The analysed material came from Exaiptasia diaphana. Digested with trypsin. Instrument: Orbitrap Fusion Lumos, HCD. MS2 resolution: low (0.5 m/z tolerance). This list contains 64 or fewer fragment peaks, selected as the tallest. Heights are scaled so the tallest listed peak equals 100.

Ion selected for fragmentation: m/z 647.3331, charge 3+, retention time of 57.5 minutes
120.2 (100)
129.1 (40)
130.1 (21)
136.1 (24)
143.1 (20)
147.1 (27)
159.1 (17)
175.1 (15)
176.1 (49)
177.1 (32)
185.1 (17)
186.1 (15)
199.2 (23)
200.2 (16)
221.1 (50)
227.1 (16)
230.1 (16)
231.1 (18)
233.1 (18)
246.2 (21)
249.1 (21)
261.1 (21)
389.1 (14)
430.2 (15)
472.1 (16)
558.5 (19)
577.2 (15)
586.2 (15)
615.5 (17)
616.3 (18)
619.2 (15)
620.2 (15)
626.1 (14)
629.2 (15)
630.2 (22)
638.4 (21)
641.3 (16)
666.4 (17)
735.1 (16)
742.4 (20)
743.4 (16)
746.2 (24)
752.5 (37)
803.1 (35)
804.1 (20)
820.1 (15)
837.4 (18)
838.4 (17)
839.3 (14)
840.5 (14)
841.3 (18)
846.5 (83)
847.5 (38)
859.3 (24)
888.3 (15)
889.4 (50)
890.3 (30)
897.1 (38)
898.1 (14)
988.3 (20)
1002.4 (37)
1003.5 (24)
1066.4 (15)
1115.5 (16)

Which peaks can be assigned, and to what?
147.1 (y1), 246.2 (y2), 472.1 (y4), 742.4 (y6), 889.4 (y7), 1002.4 (y8), 1115.5 (y9), 558.5 (y9++), 616.3 (y10++), 666.4 (y11++), 752.5 (y12++), 803.1 (y13++), 846.5 (y14++), 897.1 (y15++), 249.1 (b2), 735.1 (b12++), 231.1 (b2-H2O), 221.1 (a2), 641.3 (prec-H2O+++), 120.2 (imm(F)), 890.3 (y7 iso1), 1003.5 (y8 iso1)

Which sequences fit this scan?
  FTSTD[Carbamidomethyl]TDIIFNRPEVK - high

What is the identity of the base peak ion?
The signal at m/z 120.2 is annotated imm(F): the immonium ion of phenylalanine.

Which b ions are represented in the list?
b2 and b12.

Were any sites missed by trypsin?
The peptide contains none.

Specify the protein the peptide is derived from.
Uncharacterized protein (A0A913XLW4), residues 46 to 61.